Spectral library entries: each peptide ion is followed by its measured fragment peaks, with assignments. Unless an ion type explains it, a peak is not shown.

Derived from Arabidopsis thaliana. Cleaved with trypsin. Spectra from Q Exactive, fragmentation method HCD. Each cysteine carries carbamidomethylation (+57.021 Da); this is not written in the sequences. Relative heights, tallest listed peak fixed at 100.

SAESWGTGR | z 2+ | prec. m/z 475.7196
131.081 100 a2
158.092 12 y1-NH3
159.076 66 b2
159.091 23 immonium W
173.091 5 internal AE-CO
175.119 38 y1
189.086 6 internal ES-CO
199.071 8 internal ES-H2O
201.086 7 internal AE
215.114 5 y2-NH3
217.081 6 internal ES
232.141 11 y2
246.124 5 internal SW-CO
270.108 5 b3-H2O
274.118 6 internal SW
280.135 10 y5-NH3++
288.119 11 b3
333.188 11 y3
373.183 8 y4-NH3
375.151 4 b4
390.210 76 y4
576.288 49 y5
663.321 76 y6
774.354 17 y7-H2O
792.364 43 y7
Chance of being right: 99%

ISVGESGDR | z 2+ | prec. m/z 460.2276
129.102 28 internal VG-CO
157.097 4 internal VG
158.093 4 y1-NH3
159.113 18 internal SV-CO
173.129 31 a2
175.119 53 y1
183.112 10 b2-H2O
187.071 3 internal GE
187.107 3 internal SV
201.123 29 b2
273.119 8 y2-NH3
282.182 3 b3-H2O
347.167 4 y3
417.173 8 y4-NH3
434.199 37 y4
563.241 16 y5
620.263 100 y6
719.331 56 y7
788.353 8 y8-H2O
806.363 91 y8
Chance of being right: 99%